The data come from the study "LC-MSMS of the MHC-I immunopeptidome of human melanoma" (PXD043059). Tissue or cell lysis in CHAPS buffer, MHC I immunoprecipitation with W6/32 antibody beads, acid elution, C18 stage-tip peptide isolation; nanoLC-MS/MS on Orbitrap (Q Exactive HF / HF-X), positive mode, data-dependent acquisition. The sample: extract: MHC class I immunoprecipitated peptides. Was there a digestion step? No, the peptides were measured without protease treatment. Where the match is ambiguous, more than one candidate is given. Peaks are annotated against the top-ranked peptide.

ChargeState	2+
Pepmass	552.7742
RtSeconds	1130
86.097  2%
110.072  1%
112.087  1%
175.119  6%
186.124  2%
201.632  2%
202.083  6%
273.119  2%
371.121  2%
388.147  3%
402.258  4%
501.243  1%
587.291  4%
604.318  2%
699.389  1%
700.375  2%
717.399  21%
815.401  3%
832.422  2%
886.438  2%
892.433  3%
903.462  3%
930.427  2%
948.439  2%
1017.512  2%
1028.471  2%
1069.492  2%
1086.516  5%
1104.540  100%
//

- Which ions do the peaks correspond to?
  [(175.119, "y1 +R"), (402.258, "y3 +AR"), (604.318, "y5 +SD"), (717.399, "y6 +I"), (832.422, "y7 +D"), (903.462, "y8 +A"), (1017.512, "y9 +N"), (202.083, "b2 +SN"), (273.119, "b3 +A"), (388.147, "b4 +D"), (930.427, "b9"), (587.291, "y5-17"), (699.389, "y6-18"), (700.375, "y6-17"), (815.401, "y7-17"), (886.438, "y8-17"), (371.121, "b4-17"), (1104.540, "p"), (86.097, "imm(L/I)"), (112.087, "imm(R-17)")]

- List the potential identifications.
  {"SNADISDARR": 0.99}

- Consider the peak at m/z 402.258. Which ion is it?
  What appears at m/z 402.258 is y3, namely the last 3 residues (ARR), charge 1+.

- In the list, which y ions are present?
  y1, y3, y5, y6, y7, y8 and y9.

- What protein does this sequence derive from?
  Centrosomal protein of 104 kDa (CEP104, O60308), residues 401 to 410.